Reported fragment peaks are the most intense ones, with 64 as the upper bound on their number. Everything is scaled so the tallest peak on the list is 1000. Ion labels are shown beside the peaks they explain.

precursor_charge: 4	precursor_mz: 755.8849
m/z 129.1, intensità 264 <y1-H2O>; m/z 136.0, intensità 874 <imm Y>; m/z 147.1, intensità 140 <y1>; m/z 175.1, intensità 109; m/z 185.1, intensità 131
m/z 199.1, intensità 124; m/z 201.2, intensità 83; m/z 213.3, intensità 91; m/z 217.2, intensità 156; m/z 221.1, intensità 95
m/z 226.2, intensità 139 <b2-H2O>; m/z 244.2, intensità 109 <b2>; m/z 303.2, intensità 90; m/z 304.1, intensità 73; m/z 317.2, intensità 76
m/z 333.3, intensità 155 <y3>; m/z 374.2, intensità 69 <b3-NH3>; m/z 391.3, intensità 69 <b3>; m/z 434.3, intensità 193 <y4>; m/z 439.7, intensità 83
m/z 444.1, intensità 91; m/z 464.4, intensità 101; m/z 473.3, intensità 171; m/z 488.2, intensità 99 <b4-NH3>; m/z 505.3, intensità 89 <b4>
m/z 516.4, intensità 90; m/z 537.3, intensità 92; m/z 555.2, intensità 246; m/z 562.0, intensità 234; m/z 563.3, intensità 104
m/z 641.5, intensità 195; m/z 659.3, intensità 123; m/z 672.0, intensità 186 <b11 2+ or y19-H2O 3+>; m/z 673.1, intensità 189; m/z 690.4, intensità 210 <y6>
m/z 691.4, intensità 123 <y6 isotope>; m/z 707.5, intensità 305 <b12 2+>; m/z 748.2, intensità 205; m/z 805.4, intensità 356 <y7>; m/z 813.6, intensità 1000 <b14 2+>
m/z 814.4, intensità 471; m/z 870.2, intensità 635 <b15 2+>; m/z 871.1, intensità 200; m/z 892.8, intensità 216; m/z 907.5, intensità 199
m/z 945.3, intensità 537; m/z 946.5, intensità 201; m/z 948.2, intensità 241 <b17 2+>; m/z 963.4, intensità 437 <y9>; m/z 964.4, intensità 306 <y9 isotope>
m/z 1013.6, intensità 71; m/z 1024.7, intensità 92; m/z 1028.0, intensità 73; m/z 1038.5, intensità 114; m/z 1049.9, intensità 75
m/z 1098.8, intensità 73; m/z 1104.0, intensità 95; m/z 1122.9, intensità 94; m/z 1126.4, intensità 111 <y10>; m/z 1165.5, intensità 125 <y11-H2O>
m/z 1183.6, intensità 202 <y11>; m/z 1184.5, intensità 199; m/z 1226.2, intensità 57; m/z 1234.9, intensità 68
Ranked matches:
#1 DKFNPFQLTNHAVLLVGYGTDQQTGEK	very high
Modified residues: none
Bond coverage: 14 of 26

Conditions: Organism(s): Xenopus laevis. Experimental condition: material: egg extract; extract: biotinylated H3.3 N-terminal tail peptide pull-down, streptavidin beads. The peptides result from digestion with trypsin. For these measurements the instrument was Orbitrap Fusion and fragmentation was done by HCD. Fragment tolerance: 0.5 m/z.